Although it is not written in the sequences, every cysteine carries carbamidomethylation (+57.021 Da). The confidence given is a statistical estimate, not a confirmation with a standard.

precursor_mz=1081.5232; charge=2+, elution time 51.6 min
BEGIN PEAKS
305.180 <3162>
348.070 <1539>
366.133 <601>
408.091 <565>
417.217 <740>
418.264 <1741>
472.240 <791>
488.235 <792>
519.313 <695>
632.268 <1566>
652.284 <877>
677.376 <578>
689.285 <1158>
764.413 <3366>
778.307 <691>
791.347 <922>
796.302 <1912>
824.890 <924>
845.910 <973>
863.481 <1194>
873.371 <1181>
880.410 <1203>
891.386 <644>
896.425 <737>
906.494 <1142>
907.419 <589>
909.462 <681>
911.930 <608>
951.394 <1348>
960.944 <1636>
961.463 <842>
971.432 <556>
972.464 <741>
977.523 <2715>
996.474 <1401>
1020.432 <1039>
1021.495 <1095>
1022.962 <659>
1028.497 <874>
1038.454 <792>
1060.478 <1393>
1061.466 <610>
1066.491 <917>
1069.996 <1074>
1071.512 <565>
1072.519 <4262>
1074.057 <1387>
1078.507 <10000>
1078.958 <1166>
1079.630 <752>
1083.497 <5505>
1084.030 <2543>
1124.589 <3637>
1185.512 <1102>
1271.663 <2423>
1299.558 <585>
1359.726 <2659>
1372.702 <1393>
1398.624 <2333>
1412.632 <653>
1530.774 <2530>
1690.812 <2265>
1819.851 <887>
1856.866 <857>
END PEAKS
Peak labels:
- 305.180: y(3)
- 418.264: y(4)
- 519.313: y(5)
- 677.376: y(7)
- 764.413: y(8)
- 863.481: y(9)
- 977.523: y(10)
- 1124.589: y(11)
- 1271.663: y(12)
- 1372.702: y(13)
- 1530.774: y(15)
- 1690.812: y(16)
- 845.910: y(16)(2+)
- 1819.851: y(17)
- 960.944: y(18)(2+)
- 996.474: y(19)(2+)
- 472.240: b(5)
- 632.268: b(6)
- 689.285: b(7)
- 891.386: b(9)
- 1038.454: b(10)
- 1185.512: b(11)
- 1299.558: b(12)
- 1398.624: b(13)
- 873.371: b(9)-18
- 1020.432: b(10)-18
- 1072.519: precursor-18(2+)
First choice: AVATECGTTFFNVSSATLASK
Posterior probability: 99%
Modifications: only the fixed ones
Error: -2.0 ppm
Intensity explained: 48%
Bond coverage: 16 of 20
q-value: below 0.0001
Protein: Katanin p60 ATPase-containing subunit A1 (AAA1, Q9SEX2)
Position in protein: 291-311
Organism: Arabidopsis thaliana
Observed mass: 2161.032 Da
Order not fixed by the main ion series: A1-V2, S15-A16, A19-K21

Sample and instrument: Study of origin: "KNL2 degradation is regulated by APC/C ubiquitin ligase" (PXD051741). The biological material was derived from Arabidopsis thaliana. GS-tagged KNL2 was affinity-purified on IgG magnetic beads from PSB-D cell extracts, separated by SDS-PAGE, and the gel lanes were sliced and digested in-gel with trypsin. Peptides were run on a C18 nanoLC coupled to a maXis plus UHR-QTOF with DDA and CID. Conditions of this sample: extract: IgG bead affinity purification, in-gel tryptic digest. Proteins were digested with trypsin. Instrument: maXis.